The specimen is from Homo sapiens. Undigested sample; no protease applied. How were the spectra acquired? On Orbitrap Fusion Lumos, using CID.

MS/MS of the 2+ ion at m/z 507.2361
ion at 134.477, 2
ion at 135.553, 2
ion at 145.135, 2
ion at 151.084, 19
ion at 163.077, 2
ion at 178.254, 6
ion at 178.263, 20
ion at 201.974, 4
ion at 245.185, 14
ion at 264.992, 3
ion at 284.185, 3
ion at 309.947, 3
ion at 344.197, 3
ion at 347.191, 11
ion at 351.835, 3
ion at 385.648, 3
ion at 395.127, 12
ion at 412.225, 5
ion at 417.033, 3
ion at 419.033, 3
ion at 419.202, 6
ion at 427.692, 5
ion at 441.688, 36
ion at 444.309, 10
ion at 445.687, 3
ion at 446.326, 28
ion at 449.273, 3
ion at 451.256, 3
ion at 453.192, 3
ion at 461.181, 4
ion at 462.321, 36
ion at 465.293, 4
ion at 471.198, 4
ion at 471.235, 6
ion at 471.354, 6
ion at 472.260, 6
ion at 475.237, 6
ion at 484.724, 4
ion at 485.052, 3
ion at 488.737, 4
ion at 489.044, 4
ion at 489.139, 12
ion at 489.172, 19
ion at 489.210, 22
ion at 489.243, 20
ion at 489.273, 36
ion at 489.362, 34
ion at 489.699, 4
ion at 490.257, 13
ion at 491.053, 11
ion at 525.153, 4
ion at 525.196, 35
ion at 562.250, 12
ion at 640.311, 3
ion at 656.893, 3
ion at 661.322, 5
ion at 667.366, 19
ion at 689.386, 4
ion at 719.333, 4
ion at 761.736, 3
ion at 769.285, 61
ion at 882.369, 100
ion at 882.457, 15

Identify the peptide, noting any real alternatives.
FFDDPM[Oxidation]LL [very strong]

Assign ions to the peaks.
y2 = 245.185, prec-CH4SO²⁺ = 475.237, y4 = 489.273, b4 = 525.196, y6 = 719.333, b6 = 769.285, b7 = 882.369

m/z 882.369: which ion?
The ion b7 accounts for m/z 882.369: the first 7 residues (FFDDPML), charge 1+.

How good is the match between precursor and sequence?
We calculate m/z 507.2361, so the error is +0.1 ppm.